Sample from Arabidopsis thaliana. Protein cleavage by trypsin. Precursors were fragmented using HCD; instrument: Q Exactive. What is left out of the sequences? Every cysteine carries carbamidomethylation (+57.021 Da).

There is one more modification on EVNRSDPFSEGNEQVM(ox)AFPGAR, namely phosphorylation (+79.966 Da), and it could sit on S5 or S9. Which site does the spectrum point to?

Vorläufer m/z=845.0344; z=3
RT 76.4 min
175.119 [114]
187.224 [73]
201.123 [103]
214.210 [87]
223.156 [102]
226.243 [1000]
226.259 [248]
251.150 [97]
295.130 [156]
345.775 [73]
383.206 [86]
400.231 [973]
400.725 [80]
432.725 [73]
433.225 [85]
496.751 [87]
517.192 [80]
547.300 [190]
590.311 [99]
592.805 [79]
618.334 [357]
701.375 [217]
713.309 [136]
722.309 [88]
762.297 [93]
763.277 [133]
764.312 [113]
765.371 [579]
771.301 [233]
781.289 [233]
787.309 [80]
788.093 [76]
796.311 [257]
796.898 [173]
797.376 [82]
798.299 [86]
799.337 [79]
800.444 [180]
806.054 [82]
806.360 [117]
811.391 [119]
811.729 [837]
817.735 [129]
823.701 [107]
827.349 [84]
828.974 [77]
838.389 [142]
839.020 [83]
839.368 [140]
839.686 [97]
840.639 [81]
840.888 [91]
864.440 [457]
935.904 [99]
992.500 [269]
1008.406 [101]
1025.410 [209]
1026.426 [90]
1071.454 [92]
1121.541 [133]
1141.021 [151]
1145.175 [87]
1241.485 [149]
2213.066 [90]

The modification is located at S5, i.e. EVNRS(ph)DPFSEGNEQVM(ox)AFPGAR. Judged by b(6) at 781.289 and b(8) at 1025.410, the fit is to S5 and not to S9.

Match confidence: very high
Peak annotations:
* 175.119 = y(1)
* 201.123 = a(2)
* 383.206 = y(4)-17
* 400.231 = y(4)
* 400.725 = y(8)-64^2
* 432.725 = y(8)^2
* 496.751 = y(9)^2
* 547.300 = y(5)
* 618.334 = y(6)
* 701.375 = y(7)-64
* 722.309 = b(13)-98^2
* 762.297 = b(13)-18^2
* 763.277 = b(6)-18
* 765.371 = y(7)
* 771.301 = b(13)^2
* 781.289 = b(6)
* 800.444 = y(8)-64
* 823.701 = parent-64^3
* 864.440 = y(8)
* 992.500 = y(9)
* 1025.410 = b(8)
* 1121.541 = y(10)
* 1241.485 = b(10)